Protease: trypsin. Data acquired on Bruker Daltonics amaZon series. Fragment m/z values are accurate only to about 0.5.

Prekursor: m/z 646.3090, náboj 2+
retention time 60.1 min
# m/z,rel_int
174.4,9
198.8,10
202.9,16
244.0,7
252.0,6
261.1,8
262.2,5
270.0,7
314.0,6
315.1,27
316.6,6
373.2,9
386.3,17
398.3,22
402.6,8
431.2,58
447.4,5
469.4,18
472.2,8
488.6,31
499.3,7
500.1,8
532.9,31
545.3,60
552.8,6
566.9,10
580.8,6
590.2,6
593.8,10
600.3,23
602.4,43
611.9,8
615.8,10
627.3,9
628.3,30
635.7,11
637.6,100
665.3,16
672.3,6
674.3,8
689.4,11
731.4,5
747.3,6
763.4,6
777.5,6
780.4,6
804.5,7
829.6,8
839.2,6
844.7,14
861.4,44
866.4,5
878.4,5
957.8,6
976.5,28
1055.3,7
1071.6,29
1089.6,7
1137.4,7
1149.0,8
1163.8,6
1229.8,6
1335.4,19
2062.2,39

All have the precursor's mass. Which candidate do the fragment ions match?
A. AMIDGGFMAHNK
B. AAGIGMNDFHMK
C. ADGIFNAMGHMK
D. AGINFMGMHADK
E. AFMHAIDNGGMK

Best fit: A

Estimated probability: 99%
Assignments:
637.6  prec-18^2
545.3  b6
431.2  b4
861.4  y8
488.6  y9^2
1071.6  y10-18
976.5  y9
600.3  y5
398.3  y3
469.4  y4
202.9  b2
261.1  y2
674.3  b7-18
402.6  y7^2
1089.6  y10
244.0  y2-17
804.5  y7
747.3  y6
866.4  a9